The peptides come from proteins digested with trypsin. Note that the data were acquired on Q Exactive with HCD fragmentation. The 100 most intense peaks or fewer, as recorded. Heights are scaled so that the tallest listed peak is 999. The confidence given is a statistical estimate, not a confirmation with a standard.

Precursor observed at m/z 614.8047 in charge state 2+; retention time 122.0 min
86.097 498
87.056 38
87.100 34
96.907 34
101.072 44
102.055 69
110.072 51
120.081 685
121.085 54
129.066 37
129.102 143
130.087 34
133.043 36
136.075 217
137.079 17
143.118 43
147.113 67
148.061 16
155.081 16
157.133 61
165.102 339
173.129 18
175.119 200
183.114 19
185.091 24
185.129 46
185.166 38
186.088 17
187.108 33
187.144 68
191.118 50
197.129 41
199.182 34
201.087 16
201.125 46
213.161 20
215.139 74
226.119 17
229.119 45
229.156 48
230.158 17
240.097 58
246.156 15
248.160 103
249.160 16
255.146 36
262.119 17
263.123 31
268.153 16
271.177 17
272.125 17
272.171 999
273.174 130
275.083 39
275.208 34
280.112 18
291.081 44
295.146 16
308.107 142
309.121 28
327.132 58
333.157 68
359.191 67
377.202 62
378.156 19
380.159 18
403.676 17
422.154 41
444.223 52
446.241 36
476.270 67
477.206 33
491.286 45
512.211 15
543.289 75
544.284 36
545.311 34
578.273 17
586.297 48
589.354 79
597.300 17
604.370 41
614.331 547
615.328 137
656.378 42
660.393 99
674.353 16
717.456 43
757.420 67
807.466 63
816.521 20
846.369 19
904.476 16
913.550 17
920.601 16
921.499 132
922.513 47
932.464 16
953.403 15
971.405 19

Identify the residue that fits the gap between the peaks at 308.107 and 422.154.
The gap amounts to 114.047; the matching residue is asparagine (N) at residue mass 114.043.

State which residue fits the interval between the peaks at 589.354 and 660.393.
The gap is 71.039, which matches alanine (A), residue mass 71.037.

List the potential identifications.
FC(cam)NFALVETK (99%)

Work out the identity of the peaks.
120.081: imm(F)
86.097: imm(L/I)
129.102: y1-H2O
308.107: b2
921.499: y8
248.160: y2
660.393: y6
589.354: y5
102.055: imm(E)
333.157: int NFA
147.113: y1
476.270: y4
359.191: y3-H2O
807.466: y7
377.202: y3
121.085: imm(F) M+1
422.154: b3
87.056: imm(N)
133.043: imm(C(cam))
446.241: int NFAL
130.087: y1-NH3
87.100: imm(L/I) M+1
280.112: a2
904.476: y8-NH3

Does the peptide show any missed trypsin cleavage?
No missed cleavages.